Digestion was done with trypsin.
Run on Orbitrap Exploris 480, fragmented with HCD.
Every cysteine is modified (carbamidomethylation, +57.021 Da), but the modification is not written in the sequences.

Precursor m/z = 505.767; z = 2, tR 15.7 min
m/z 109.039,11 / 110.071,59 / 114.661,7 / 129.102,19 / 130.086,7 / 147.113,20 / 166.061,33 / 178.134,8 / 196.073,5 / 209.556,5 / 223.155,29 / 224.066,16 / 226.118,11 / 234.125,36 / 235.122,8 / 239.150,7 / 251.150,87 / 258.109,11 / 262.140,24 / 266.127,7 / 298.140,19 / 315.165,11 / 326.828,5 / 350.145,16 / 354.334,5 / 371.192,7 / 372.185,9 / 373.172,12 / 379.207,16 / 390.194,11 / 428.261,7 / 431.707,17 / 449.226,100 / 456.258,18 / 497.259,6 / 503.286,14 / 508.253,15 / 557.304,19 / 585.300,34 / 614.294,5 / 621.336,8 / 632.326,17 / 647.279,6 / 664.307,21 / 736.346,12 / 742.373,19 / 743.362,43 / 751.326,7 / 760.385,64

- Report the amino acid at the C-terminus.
  K, that is, lysine.

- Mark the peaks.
  147.113 (y1 +K), 262.140 (y2 +D), 503.286 (y4 +LQ), 632.326 (y5 +E), 760.385 (y6 +Q), 449.226 (y7++ +H), 251.150 (b2 +LH), 379.207 (b3 +Q), 508.253 (b4 +E), 621.336 (b5 +L), 129.102 (y1-H2O), 130.086 (y1-NH3), 372.185 (y3-H2O), 373.172 (y3-NH3), 742.373 (y6-H2O), 743.362 (y6-NH3), 223.155 (a2), 497.259 (prec-NH3++), 258.109 (QE internal), 266.127 (HQ internal), 371.192 (QEL internal), 110.071 (imm. H)

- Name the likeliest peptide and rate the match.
  #1 LHQELQDK (prob. 99%)

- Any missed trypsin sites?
  No.

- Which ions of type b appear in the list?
  b2, b3, b4 and b5.